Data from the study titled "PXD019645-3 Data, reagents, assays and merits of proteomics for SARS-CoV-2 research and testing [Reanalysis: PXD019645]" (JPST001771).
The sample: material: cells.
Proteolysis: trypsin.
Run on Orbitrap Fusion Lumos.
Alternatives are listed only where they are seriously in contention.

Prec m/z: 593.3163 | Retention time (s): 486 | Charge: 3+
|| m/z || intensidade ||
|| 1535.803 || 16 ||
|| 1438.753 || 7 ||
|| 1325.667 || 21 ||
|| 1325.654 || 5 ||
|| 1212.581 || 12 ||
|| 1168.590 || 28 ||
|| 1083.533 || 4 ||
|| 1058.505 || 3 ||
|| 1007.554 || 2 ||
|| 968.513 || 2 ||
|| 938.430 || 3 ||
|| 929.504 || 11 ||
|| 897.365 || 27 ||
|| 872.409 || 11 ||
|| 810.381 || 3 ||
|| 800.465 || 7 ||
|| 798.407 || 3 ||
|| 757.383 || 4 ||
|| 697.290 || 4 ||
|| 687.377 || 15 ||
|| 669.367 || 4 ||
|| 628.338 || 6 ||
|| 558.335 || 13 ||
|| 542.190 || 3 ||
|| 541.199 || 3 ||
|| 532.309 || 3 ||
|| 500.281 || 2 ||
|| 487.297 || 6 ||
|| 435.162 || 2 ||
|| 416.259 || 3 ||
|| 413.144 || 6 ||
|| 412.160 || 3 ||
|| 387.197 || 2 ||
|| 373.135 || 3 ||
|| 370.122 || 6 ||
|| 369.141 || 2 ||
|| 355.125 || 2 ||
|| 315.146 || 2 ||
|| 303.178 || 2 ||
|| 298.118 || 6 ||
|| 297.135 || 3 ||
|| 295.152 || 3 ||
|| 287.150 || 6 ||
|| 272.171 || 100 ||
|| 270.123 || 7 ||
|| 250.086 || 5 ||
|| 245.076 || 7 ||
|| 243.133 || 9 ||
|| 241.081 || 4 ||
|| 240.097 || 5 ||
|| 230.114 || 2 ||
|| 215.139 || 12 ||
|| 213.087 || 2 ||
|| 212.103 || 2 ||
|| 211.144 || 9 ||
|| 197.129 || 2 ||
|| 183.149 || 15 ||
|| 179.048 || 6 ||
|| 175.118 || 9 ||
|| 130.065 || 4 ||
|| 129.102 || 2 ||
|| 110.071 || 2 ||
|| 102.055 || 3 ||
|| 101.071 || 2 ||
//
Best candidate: LEPIIEDAVEHEQKK - confident, 99%
Intensity explained: 21%
Order taken from the database: L1-E2, A8-V9, E12-K15
Fragment ions: 532.309: y_4 | 669.367: y_5 | 798.407: y_6 | 968.513: y_8 | 1083.533: y_9 | 1212.581: y_10 | 1325.667: y_11 | 1438.753: y_12 | 1535.803: y_13 | 243.133: b_2 | 129.102: y_1-H2O | 215.139: a_2 | 101.071: immonium Q | 102.055: immonium E | 110.071: immonium H